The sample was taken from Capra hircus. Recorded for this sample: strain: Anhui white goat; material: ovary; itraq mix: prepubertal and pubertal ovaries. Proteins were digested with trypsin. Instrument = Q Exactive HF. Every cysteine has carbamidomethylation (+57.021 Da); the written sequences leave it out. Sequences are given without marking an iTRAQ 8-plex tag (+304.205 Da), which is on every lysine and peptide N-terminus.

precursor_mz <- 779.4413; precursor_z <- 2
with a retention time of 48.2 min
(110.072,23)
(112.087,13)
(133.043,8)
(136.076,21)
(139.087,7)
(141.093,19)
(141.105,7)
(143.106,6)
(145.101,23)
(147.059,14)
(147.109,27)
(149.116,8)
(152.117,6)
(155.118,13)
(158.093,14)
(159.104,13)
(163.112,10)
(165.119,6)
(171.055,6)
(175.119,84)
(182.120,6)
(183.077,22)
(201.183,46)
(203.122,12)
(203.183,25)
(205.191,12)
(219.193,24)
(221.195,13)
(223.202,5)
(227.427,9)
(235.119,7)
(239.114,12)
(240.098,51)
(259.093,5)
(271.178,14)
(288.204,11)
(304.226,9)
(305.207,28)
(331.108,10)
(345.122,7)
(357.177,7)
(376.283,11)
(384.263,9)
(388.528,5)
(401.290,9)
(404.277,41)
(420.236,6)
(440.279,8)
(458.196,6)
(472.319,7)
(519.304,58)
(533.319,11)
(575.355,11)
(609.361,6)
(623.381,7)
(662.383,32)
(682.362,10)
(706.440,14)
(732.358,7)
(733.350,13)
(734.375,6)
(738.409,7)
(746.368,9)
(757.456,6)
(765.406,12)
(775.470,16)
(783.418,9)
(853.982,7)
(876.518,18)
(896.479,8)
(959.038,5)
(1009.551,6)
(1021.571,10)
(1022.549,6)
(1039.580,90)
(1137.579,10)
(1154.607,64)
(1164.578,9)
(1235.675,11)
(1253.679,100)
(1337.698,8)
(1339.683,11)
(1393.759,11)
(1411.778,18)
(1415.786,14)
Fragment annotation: 175.119 is y1, 288.204 is y2, 401.290 is y3, 575.355 is y5, 662.383 is y6, 775.470 is y7, 876.518 is y8, 1039.580 is y9, 1154.607 is y10, 404.277 is b1, 519.304 is b2, 682.362 is b3, 783.418 is b4, 158.093 is y1-NH3, 271.178 is y2-NH3, 384.263 is y3-NH3, 757.456 is y7-H2O, 1021.571 is y9-H2O, 1022.549 is y9-NH3, 1137.579 is y10-NH3, 765.406 is b4-H2O, 376.283 is a1, 112.087 is imm R-NH3, 136.076 is imm Y
What it could be:
- VDYTLSSSLLR (confidence 99%)
Formula: C62[13C]7H116N17[15N]O22
Theoretical neutral mass: 1556.8717 Da
Precursor error: -2.3 ppm
Cleavages seen: 9 of 10
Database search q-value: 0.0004
From protein: COMM domain containing 4 (COMMD4, A0A8C2R7K1)
Observed mass: 1556.868 Da